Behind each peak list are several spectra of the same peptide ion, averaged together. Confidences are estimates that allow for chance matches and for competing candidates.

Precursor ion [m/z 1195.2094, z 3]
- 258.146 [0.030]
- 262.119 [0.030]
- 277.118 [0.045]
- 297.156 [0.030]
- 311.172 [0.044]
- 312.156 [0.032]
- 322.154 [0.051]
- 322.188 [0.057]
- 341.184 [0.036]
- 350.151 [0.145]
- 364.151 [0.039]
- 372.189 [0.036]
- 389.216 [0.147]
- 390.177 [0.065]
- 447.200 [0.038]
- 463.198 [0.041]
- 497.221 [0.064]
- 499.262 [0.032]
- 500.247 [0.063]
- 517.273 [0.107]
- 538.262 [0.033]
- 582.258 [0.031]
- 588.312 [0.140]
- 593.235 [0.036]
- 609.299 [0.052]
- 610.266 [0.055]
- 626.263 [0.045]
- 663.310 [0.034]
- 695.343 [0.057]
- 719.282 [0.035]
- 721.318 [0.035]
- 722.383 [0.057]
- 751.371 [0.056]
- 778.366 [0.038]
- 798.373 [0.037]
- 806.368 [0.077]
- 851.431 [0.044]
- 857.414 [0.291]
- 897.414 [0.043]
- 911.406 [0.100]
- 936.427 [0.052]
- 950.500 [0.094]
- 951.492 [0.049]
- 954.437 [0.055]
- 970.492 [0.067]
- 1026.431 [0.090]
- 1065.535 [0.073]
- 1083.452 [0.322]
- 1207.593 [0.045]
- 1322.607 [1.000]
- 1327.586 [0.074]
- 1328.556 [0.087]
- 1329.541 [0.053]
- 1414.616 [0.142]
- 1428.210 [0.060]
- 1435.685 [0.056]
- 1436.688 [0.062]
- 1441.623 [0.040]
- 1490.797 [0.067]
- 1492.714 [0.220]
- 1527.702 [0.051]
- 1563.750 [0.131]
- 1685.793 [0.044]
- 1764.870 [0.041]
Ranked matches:
1) NFQGYTTQGDTDLLGMGVSAISMIGDC(+57.02)YAQNQK	99%
Modifications: carbamidomethylation on C27; Elemental formula: C151H235N41O54S3; Monoisotopic mass: 3582.6065 Da; Intensity explained: 53%; Residues whose order the peaks leave open: N1-F2, T6-Q8, G9-D12, L14-V18, S19-A20, M23-I24, N31-K33
Ions assigned:
y25^2: 1322.61
y9: 1083.45
y3: 389.22
y12: 1414.62
y5: 588.31
y4: 517.27
y7: 911.41
y8: 1026.43
b12: 1328.56
y11: 1327.59
b3: 390.18
y4-NH3: 500.25
y6: 751.37
b5: 610.27
b12 13C: 1329.54
y13: 1527.70
y15: 1685.79
b13: 1441.62
b4: 447.20
y3-NH3: 372.19
b5-NH3: 593.24
y4-H2O: 499.26
y2-NH3: 258.15
b2: 262.12

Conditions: Sample origin: Escherichia coli. Note that fragmentation was by HCD.